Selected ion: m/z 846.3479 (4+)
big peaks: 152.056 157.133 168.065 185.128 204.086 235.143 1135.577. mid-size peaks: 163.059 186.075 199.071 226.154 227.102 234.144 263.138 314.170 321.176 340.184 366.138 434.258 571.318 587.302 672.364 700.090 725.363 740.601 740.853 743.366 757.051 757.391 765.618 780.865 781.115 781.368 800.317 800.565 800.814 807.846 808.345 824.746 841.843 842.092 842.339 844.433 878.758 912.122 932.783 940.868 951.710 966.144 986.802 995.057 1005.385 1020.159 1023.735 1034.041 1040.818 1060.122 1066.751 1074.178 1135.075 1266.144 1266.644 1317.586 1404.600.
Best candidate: ALESEGRPEEQM[+15.9949]ESDNC[+57.0215]SGGDDDWTHLSSK - weak or ALESEGRP[+15.9949]EEQMESDNC[+57.0215]SGGDDDWTHLSSK - very weak
Neutral mass: 3381.362 Da
Explained peaks (best match):
157.133	a2+
185.128	b2+
234.144	y2+
314.170	b3+
321.176	y3+
434.258	y4+
571.318	y5+
672.364	y6+
743.366	b7+
800.317	y28++++
800.565	y28++++ iso1
800.814	y28++++ iso2
841.843	p-H2O++++
842.092	p-NH3++++
842.339	p-NH3++++ iso1
940.868	y17++
951.710	y25+++
1005.385	y18++
1023.735	y27+++
1066.751	y28+++
1404.600	y13+

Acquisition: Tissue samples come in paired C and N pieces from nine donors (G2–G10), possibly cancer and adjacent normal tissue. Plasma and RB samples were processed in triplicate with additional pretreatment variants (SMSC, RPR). The digesting enzyme was trypsin. Tandem mass spectra were obtained by HCD.